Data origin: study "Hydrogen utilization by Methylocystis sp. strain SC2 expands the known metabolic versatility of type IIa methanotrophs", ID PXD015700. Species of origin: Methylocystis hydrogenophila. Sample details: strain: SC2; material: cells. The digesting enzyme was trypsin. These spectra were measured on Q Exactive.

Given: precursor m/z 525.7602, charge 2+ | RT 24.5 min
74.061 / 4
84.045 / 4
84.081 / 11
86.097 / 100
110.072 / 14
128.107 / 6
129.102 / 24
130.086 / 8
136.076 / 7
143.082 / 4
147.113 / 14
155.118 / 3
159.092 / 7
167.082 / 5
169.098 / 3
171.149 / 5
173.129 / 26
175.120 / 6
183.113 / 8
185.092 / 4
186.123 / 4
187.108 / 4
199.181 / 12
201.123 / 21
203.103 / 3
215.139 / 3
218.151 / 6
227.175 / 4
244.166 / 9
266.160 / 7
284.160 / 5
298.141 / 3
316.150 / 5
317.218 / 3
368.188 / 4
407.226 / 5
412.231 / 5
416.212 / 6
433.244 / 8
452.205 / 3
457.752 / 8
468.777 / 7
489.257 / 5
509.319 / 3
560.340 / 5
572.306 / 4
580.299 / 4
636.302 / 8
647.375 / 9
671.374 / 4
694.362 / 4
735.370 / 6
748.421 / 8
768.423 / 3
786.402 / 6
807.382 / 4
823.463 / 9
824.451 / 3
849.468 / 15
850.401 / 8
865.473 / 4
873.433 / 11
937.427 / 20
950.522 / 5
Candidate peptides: {"ISDVM[+15.9949]GDVAK": "very strong, 99%"}
Modified residues: oxidation on M5
Mass error: -0.4 ppm
Matched intensity: 55%
Bonds covered: 7 of 9
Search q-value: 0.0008
Source protein: Sec-independent protein translocase protein TatA (tatA, A0A9W6GVE8)
Residues: 26-35
Observed mass: 1049.506 Da
Ion assignments: 147.11 y1+; 218.15 y2+; 317.22 y3+; 636.30 y6+; 735.37 y7+; 368.19 y7++; 850.40 y8+; 937.43 y9+; 201.12 b2+; 316.15 b3+; 129.10 y1-H2O+; 130.09 y1-NH3+; 572.31 y6-CH4SO+; 671.37 y7-CH4SO+; 786.40 y8-CH4SO+; 873.43 y9-CH4SO+; 183.11 b2-H2O+; 298.14 b3-H2O+; 173.13 a2+; 84.08 K-NH3 immonium; 86.10 L/I immonium